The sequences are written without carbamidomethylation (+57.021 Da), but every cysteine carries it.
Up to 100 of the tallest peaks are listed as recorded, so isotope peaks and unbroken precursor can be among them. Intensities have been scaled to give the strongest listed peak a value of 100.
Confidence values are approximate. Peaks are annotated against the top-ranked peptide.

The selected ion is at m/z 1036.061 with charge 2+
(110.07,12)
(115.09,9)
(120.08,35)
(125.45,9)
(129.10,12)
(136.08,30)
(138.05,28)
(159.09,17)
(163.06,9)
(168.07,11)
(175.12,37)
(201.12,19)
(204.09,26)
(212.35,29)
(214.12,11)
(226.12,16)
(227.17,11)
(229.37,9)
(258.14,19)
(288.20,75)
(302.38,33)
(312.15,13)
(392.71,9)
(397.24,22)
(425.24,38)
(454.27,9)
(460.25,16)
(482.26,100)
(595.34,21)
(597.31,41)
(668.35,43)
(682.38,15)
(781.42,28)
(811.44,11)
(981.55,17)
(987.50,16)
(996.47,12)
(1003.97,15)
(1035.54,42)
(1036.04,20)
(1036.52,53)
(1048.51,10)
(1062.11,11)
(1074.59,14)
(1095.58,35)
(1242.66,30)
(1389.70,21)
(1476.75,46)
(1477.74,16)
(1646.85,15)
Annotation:
175.12 → y1 +R
288.20 → y2 +L
460.25 → y4 +GD
597.31 → y5 +H
668.35 → y6 +A
781.42 → y7 +L
981.55 → y9 +SI
1095.58 → y10 +N
1242.66 → y11 +F
1389.70 → y12 +F
1476.75 → y13 +S
1646.85 → y15 +GL
312.15 → b3 +[Gln->pyro-Glu]-QSL
425.24 → b4 +L
482.26 → b5 +G
595.34 → b6 +L
682.38 → b7 +S
811.44 → b8-H2O
397.24 → a4
454.27 → a5
1036.04 → precursor^2+
201.12 → int. SL
227.17 → int. LL
258.14 → int. GLS
110.07 → imm. H
120.08 → imm. F
1477.74 → y13 iso1
Interpretation: [Gln->pyro-Glu]-QSLLGLSFFNSILAHGDLR
ID confidence: probable
Modifications: cyclisation to pyroglutamate on the N-terminus
Molecular formula: C95H147N25O27
Matched intensity: 64%
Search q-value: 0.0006
Neutral mass: 2070.107 Da
Stretches of unproven order: Q1-L3, S11-I12, G16-D17

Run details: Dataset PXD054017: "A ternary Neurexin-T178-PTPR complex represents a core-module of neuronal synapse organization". The study covers Mus musculus and Rattus norvegicus. Sample details: material: brain membrane fraction; treatment: none (input membranes); method: Q Exactive HF-X, HCD top25. Digestion of the proteins employed trypsin. Fragmentation was done with HCD.